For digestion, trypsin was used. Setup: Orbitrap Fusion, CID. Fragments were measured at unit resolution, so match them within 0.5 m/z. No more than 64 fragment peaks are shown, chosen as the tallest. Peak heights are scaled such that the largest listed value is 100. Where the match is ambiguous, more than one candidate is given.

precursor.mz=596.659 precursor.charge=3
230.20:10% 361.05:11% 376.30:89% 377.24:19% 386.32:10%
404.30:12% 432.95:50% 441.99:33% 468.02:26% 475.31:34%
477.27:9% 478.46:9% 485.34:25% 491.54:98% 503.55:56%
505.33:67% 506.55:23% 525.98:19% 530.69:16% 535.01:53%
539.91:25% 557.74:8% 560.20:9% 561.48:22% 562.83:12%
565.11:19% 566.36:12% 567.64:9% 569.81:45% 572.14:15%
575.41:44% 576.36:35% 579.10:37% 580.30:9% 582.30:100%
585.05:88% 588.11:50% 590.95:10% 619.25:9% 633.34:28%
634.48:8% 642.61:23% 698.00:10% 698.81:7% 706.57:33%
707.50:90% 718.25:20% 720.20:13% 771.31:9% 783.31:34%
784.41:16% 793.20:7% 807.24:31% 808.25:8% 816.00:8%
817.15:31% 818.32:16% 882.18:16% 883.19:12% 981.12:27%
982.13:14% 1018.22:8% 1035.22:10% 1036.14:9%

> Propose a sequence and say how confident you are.
1. (tmt)-VTFM(ox)SAVSSQEK(tmt): near certain, 99%

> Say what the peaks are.
- 376.30: y1
- 505.33: y2
- 633.34: y3
- 720.20: y4
- 807.24: y5
- 404.30: y5++
- 441.99: b6++
- 491.54: b7++
- 535.01: b8++
- 642.61: b10++
- 793.20: b5-H2O
- 432.95: b6-H2O++
- 525.98: b8-H2O++
- 698.00: b11-H2O++
- 590.95: parent-H2O+++
- 377.24: y1 iso1
- 634.48: y3 iso1
- 808.25: y5 iso1

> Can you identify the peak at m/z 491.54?
The peak at m/z 491.54 is the ion b7++, which here means the first 7 residues (VTFMSAV), charge 2+.

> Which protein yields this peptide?
Leucyl-cystinyl aminopeptidase (LNPEP, Q9UIQ6), residues 219 to 230.

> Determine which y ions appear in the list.
y1, y2, y3, y4 and y5.

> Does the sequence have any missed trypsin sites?
None present.